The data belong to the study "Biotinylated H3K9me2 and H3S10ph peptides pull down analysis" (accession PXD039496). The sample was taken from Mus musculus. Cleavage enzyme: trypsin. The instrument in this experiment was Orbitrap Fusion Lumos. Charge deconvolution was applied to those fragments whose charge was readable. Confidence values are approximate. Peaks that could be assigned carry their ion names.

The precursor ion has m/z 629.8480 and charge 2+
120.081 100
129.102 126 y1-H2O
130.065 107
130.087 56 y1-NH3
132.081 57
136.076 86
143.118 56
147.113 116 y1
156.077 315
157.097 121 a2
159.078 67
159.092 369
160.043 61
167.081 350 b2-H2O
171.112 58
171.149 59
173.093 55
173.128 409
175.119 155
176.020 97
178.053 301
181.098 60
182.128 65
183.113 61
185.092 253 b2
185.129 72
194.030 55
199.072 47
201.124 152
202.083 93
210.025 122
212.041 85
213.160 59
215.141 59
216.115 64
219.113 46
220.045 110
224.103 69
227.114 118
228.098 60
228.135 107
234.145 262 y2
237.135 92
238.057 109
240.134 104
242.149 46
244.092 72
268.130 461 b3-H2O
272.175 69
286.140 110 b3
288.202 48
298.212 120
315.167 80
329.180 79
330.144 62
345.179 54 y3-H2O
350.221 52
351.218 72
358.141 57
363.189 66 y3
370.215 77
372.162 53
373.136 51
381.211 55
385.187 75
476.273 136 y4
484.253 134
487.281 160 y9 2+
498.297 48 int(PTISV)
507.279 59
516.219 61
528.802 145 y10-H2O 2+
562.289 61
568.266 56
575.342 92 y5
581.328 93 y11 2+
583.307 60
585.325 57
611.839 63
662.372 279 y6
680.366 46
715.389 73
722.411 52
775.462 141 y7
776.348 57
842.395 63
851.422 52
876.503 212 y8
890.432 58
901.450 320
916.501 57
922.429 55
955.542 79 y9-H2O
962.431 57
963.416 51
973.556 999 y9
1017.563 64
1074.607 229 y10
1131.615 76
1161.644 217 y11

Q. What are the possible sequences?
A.
#1 PSTPTISVLESK: 99%

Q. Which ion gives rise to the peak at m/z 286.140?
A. m/z 286.140 corresponds to b3, i.e. the first 3 residues (PST), charge 1+.

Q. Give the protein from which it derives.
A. Histone-lysine N-methyltransferase EZH2 (Ezh2, Q61188), residues 365 to 376.

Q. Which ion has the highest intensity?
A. The ion at m/z 973.556 is y9, corresponding to the last 9 residues (PTISVLESK), charge 1+.

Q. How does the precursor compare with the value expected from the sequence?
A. Error in ppm: -0.1 (calculated m/z 629.8481).